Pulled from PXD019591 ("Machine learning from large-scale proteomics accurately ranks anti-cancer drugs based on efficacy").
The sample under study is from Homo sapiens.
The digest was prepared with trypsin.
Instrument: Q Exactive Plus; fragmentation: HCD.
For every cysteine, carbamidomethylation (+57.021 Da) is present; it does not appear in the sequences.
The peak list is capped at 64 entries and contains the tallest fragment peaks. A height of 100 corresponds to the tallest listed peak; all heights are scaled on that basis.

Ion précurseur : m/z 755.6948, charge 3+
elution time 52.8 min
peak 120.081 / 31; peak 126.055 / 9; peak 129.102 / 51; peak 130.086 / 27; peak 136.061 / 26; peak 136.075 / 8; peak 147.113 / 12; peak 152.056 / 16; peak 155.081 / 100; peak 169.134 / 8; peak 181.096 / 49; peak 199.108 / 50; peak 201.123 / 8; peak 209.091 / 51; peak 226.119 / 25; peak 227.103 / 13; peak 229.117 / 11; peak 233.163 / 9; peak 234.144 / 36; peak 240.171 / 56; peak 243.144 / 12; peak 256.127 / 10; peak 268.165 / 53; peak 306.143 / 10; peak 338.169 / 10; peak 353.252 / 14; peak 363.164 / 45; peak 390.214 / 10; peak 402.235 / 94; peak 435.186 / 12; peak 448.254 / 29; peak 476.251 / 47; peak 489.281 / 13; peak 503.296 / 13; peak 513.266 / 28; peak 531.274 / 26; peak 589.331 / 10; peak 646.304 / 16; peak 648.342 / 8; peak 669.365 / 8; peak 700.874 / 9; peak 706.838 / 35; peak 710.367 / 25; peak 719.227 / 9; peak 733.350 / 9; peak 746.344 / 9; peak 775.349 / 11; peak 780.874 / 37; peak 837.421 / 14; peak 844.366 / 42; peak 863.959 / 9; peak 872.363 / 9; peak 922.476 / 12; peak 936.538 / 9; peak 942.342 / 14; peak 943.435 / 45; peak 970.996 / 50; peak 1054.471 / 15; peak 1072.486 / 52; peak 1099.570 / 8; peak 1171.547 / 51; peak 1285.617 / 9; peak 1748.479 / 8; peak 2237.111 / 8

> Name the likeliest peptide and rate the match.
EPPGLIFNKVEVS[Phospho]EDEPASK (very strong, 99%)

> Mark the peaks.
mz,ion
155.08,internal PG
402.24,y(4)
268.17,internal PGL
1072.49,y(10)-H3PO4
1171.55,y(11)-H3PO4
209.09,b(2)-H2O
129.10,y(1)-H2O
199.11,a(2)
971.00,y(18)-H3PO4++
476.25,b(5)-H2O
943.44,y(9)-H3PO4
363.16,b(4)-H2O
844.37,y(8)-H3PO4
780.87,y(14)-H3PO4++
234.14,y(2)
120.08,imm F
513.27,y(5)-H2O
130.09,y(1)-NH3
531.27,y(5)
646.30,y(6)
942.34,y(8)
837.42,y(15)-H3PO4++
503.30,internal IFNK
227.10,b(2)
489.28,internal FNKV
147.11,y(1)
243.14,internal NK
922.48,y(17)-H3PO4++
229.12,internal VE
775.35,y(7)
306.14,b(3)-H2O
589.33,b(6)-H2O
390.21,internal FNK
256.13,internal PAS
201.12,internal VE-CO